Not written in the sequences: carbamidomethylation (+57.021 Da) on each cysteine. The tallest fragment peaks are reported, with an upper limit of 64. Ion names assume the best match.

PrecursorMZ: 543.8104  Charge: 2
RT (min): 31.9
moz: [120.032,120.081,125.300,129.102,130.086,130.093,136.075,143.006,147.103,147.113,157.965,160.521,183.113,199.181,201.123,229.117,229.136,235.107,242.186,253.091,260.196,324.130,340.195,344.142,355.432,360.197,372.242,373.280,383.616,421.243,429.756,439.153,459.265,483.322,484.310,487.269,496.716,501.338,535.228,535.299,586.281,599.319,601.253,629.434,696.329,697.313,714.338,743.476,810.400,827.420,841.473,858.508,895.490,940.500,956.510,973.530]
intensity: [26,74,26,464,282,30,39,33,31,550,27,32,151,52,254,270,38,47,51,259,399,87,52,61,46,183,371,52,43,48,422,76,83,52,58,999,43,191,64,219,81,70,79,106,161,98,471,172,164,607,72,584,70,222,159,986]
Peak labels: 147.113 = y1 +K; 260.196 = y2 +L; 373.280 = y3 +I; 501.338 = y4 +Q; 629.434 = y5 +K; 743.476 = y6 +N; 372.242 = y6(2+); 858.508 = y7 +D; 429.756 = y7(2+); 973.530 = y8 +D; 487.269 = y8(2+); 229.117 = b2 +ID; 344.142 = b3 +D; 586.281 = b5 +NK; 714.338 = b6 +Q; 827.420 = b7 +I; 940.500 = b8 +L; 129.102 = y1-18; 130.086 = y1-17; 242.186 = y2-18; 484.310 = y4-17; 841.473 = y7-17; 421.243 = y7-17(2+); 956.510 = y8-17; 696.329 = b6-18; 697.313 = b6-17; 810.400 = b7-17; 201.123 = a2; 535.299 = precursor-17(2+)
Proposed sequence: IDDNKQILK - very high, 99%
Chemical formula: C47H83N13O16
Theoretical neutral mass: 1085.6081 Da
Intensity explained: 83%
Bond coverage: 8 of 8
Stretches of unproven order: none

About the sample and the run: This one is from Homo sapiens. Fragmentation method: HCD.